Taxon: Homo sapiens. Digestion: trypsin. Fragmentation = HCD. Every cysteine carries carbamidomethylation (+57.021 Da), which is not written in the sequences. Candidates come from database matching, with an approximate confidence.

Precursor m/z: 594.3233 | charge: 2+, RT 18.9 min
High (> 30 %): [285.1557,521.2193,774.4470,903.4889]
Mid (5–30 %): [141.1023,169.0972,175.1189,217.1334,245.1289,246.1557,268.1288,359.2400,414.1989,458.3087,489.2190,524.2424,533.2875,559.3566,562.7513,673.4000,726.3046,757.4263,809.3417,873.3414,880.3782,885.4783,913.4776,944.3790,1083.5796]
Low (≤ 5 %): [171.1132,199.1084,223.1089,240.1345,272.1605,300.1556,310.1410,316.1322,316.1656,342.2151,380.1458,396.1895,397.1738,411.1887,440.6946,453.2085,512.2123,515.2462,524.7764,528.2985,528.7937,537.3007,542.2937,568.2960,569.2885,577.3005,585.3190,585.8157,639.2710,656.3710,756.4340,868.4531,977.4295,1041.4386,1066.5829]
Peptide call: (ac)-NKETNTVLAR
Match probability: 98%
Modifications: acetylation on the N-terminus; Molecular formula: C49H86N16O18; Monoisotopic mass: 1186.6306 Da; Intensity explained: 57%; Bond coverage: 8 of 9; Order not shown by the fragments: N1-K2
Fragment annotation:
- y1, 175.1189
- y2, 246.1557
- b2-NH3, 268.1288
- b2, 285.1557
- y3-NH3, 342.2151
- y3, 359.2400
- b3-H2O, 396.1895
- b3-NH3, 397.1738
- b3, 414.1989
- y4, 458.3087
- b4, 515.2462
- y5, 559.3566
- precursor-H2O^2, 585.3190
- y6-NH3, 656.3710
- y6, 673.4000
- y7-H2O, 756.4340
- y7-NH3, 757.4263
- y7, 774.4470
- y8-H2O, 885.4783
- y8, 903.4889
Likely co-fragmented peptide: FPAM(ox)SDAYDR/2 at m/z 594.75, with b2 245.1289, b3 316.1656, y3 453.2085, y4 524.2424, y5 639.2710, y6 726.3046, y7 873.3414, y8 944.3790